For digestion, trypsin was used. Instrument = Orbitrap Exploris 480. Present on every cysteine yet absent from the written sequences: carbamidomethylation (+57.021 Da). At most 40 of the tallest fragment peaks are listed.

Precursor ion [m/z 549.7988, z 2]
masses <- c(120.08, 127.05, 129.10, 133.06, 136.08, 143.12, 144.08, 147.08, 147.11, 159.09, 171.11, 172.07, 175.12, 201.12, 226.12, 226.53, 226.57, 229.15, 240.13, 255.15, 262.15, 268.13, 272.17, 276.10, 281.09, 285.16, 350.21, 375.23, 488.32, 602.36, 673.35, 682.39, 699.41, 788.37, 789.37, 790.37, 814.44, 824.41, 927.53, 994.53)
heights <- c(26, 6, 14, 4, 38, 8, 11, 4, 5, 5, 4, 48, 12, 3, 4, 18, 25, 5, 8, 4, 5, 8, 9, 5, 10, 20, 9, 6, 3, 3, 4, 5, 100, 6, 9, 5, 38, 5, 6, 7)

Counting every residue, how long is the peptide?
It has 10 residues.

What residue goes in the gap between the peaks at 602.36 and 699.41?
Gap of 97.05 observed, consistent with residue mass 97.05 for proline (P).

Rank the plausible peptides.
NGIDPNLLSR [99%]

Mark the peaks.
{"y1+ +R": 175.12, "y2+ +S": 262.15, "y3+ +L": 375.23, "y4+ +L": 488.32, "y5+ +N": 602.36, "y6+ +P": 699.41, "y6++": 350.21, "y7+ +D": 814.44, "y8+ +I": 927.53, "b2+ +NG": 172.07, "b3+ +I": 285.16, "y6-NH3+": 682.39, "b3-NH3+": 268.13, "a2+": 144.08, "int. GI-CO": 143.12, "int. GI": 171.11, "int. LS": 201.12}